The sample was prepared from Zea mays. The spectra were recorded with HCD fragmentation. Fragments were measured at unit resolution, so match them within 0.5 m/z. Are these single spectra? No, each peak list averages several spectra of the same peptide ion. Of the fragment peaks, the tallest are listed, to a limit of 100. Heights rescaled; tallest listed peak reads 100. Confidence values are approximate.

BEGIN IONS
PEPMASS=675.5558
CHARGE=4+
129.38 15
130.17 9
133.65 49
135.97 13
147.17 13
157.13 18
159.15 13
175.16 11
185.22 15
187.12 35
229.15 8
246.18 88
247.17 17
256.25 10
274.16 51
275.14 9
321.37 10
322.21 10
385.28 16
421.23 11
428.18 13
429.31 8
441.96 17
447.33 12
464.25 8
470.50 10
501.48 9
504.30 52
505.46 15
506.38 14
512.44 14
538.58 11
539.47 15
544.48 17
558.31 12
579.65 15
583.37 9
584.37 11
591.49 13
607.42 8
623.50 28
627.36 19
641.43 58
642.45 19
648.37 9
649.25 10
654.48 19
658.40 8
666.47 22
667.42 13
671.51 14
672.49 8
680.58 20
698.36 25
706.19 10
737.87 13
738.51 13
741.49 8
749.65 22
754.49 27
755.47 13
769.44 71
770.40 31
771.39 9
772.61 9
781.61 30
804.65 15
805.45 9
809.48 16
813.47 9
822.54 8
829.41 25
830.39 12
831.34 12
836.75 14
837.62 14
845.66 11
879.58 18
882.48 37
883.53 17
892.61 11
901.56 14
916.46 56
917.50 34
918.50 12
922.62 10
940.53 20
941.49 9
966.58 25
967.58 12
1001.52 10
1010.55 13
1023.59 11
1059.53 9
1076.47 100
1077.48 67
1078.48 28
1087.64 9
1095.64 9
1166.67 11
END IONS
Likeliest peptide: DPNHYAALQQSDNSAM(ox)WLHGGAGSR
Assignment confidence: 98%
Other candidates: none found
Mods: oxidation on M16
Chemical formula: C113H167N37O39S
Calculated mass: 2698.1943 Da
Explained intensity: 34%
Order not fixed by the main ion series: D1-H4, S14-A15, G21-S24
Fragment assignments:
ion	m/z
b7	769.44
y7	641.43
y6	504.30
b8	882.48
b7 iso1	770.40
y15(2+)	781.61
y12(2+)	623.50
y8	754.49
b6	698.36
y9	940.53
y13(2+)	680.58
y7 iso1	642.45
b5	627.36
y1-H2O	157.13
b8 iso1	883.53
y10(2+)	544.48
b8(2+)	441.96
b7(2+)	385.28
y6 iso1	505.46
y14(2+)	737.87
b9	1010.55
y8 iso1	755.47
imm. W	159.15
y5	447.33
y1	175.16
y16(2+)	845.66
y19(2+)	1001.52
y9 iso1	941.49
y10	1087.64
b4	464.25